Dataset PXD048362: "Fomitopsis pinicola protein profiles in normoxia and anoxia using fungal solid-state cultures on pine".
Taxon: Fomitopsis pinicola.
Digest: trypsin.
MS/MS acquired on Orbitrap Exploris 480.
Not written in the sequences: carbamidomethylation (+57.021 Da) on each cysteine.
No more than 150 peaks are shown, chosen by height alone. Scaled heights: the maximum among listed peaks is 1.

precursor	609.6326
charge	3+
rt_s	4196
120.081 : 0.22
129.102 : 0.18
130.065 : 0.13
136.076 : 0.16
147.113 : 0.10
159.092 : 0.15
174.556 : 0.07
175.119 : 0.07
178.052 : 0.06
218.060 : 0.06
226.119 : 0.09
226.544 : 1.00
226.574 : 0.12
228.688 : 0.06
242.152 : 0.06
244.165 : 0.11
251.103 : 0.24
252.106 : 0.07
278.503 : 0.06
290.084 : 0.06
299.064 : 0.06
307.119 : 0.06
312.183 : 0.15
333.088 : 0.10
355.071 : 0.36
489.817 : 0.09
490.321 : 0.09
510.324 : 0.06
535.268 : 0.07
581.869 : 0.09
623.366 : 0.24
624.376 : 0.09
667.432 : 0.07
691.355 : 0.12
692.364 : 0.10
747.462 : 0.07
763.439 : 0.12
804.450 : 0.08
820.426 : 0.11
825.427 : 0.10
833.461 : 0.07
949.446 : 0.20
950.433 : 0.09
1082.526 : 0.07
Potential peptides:
#1 DYPQLQAWSDPITHR | 0.90
PTMs: none | Calculated monoisotopic mass: 1825.8747 Da | Error: +0.7 ppm | Bond coverage: 5 of 14 | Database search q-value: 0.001 | From protein: Importin N-terminal domain-containing protein (FOMPIDRAFT_1037743, S8E389) | Residues: 729-743
Marked peaks:
* 175.119 = y(1)
* 312.183 = y(2)
* 623.366 = y(5)
* 825.427 = y(7)
* 1082.526 = y(9)
* 251.103 = a(2)
* 136.076 = Imm-Y
* 159.092 = Imm-W
* 252.106 = a(2) isotope
* 624.376 = y(5) isotope